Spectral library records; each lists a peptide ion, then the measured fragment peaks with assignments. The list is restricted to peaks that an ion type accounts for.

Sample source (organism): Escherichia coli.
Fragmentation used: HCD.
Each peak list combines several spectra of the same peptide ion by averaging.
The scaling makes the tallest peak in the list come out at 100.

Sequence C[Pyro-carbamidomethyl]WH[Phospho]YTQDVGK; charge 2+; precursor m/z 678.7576
x 186.124 h 8 label y2-H2O
x 204.135 h 36 label y2
x 303.203 h 28 label y3
x 312.080 h 43 label b2-H2O
x 546.289 h 7 label y5
x 629.769 h 100 label prec-H3PO4++
x 647.336 h 29 label y6
x 810.399 h 58 label y7
Conf.: 0.99